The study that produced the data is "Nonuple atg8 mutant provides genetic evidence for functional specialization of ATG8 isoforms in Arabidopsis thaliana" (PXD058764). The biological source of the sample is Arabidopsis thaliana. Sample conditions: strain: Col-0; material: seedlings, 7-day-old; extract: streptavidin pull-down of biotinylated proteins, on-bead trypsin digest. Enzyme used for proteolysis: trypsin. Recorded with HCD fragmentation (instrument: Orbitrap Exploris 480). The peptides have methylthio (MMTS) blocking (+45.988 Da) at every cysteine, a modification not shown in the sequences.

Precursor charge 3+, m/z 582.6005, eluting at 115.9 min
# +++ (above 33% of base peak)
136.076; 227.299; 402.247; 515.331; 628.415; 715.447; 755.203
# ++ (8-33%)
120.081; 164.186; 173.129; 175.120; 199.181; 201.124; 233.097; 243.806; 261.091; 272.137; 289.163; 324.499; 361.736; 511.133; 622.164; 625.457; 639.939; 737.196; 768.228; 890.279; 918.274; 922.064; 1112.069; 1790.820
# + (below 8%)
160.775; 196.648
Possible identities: {"M[+31.9898]PCTEDYLSLILNR": "very likely"}
Mods: dioxidation on M1
Elemental formula: C73H120N18O25S3
Theoretical neutral mass: 1744.7834 Da
Precursor error: -2.1 ppm
Matched intensity: 73%
Backbone bonds with an ion: 10 of 13
Taxon: Bos taurus
Stretches of unproven order: M1-P2, C3-T4, E5-D6
Annotation: 136.076: immonium Y, 173.129: LS-CO internal, 175.120: y1+, 201.124: LS internal, 233.097: a2+, 261.091: b2+, 272.137: y2-NH3+, 289.163: y2+, 402.247: y3+, 511.133: b4+, 515.331: y4+, 622.164: b5-H2O+, 628.415: y5+, 715.447: y6+, 737.196: b6-H2O+, 755.203: b6+, 890.279: a7+, 918.274: b7+